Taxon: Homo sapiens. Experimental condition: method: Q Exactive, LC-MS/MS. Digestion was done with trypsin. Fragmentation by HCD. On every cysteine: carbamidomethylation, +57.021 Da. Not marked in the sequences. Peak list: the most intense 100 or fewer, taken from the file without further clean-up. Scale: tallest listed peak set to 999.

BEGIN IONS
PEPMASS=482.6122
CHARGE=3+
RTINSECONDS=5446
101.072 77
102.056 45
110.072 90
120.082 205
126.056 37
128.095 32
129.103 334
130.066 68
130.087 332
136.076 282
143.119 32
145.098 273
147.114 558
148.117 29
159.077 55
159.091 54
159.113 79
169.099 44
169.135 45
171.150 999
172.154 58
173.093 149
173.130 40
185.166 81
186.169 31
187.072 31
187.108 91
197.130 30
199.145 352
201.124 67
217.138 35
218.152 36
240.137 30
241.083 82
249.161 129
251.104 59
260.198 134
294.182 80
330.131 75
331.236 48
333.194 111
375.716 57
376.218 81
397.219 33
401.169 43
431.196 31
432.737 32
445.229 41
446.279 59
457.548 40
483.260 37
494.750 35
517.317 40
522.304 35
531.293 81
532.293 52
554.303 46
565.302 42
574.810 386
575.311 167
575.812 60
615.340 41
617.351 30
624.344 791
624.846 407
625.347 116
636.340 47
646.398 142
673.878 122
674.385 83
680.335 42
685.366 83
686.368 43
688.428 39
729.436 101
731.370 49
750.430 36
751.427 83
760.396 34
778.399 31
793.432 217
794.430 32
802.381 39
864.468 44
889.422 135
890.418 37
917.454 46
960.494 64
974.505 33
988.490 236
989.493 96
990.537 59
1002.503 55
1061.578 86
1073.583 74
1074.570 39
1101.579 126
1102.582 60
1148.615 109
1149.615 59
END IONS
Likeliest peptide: VVVSASTREWAIK
Estimated probability: 0.99
Formula: C65H108N18O19 | Theoretical neutral mass: 1444.8038 Da | Mass error: +7.6 ppm | Share of listed intensity explained: 54% | Backbone bonds with an ion: 9 of 12 | Protein: Large ribosomal subunit protein uL18m (MRPL18, Q9H0U6) | Species: Homo sapiens | Observed mass: 1444.815 Da | Order taken from the database: S6-E9
Peak assignments: {"102.056": "E immonium", "129.103": "y1-H2O+", "130.087": "y1-NH3+", "147.114": "y1+", "148.117": "y1+ iso1", "159.077": "int. SA", "159.091": "W immonium", "159.113": "int. VS-CO", "169.099": "int. VS-H2O", "171.150": "a2+", "172.154": "a2+ iso1", "187.108": "int. VS", "199.145": "b2+", "260.198": "y2+", "331.236": "y3+", "517.317": "y4+", "531.293": "y9++", "574.810": "y10++", "575.311": "y10++ iso1", "575.812": "y10++ iso2", "615.340": "y11-H2O++", "624.344": "y11++", "624.846": "y11++ iso1", "625.347": "y11++ iso2", "673.878": "y12++", "674.385": "y12++ iso1", "990.537": "y8+", "1061.578": "y9+", "1148.615": "y10+", "1149.615": "y10+ iso1"}